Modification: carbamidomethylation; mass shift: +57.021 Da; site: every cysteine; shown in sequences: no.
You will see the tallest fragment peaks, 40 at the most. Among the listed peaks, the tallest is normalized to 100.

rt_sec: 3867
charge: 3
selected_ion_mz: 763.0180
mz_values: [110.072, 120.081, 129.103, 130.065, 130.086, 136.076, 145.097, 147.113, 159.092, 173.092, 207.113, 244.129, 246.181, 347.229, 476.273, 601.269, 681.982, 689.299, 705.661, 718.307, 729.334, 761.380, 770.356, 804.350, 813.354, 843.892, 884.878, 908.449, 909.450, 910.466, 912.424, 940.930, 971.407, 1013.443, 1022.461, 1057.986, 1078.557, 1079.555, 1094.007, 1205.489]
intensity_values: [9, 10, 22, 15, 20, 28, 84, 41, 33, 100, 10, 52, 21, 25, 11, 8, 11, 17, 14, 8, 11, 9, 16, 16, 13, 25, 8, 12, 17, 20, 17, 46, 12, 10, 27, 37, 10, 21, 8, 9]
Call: TAAYGHFGRDDADFTWETVK
Assignment confidence: secure
Chemical formula: C103H143N27O33
Mass error: -0.9 ppm
Explained intensity: 83%
Bonds covered: 13 of 19
From protein: S-adenosylmethionine synthase (LOC101245012, A0A3Q7IMD9)
Species: Solanum lycopersicum
Precursor neutral mass: 2286.032 Da
Order taken from the database: G8-D13, F14-T15
Assigned peaks:
147.11,y1 +K
246.18,y2 +V
347.23,y3 +T
476.27,y4 +E
910.47,y7 +FTW
770.36,y13^2
843.89,y14^2 +F
912.42,y15^2 +H
940.93,y16^2 +G
1022.46,y17^2 +Y
681.98,y17^3
1057.99,y18^2 +A
705.66,y18^3
729.33,y19^3 +A
173.09,b2 +TA
244.13,b3 +A
601.27,b6 +YGH
689.30,b13^2
813.35,b15^2 +FT
129.10,y1-H2O
130.09,y1-NH3
804.35,b15-H2O^2
145.10,a2
110.07,imm. H
120.08,imm. F
136.08,imm. Y
159.09,imm. W

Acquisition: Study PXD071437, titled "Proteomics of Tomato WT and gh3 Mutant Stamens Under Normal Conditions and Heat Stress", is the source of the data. Species of origin: Solanum lycopersicum. Conditions of this sample: strain: Micro-Tom; material: stamens from 10 mm floral buds. For digestion, trypsin was used. Data acquired on Q Exactive.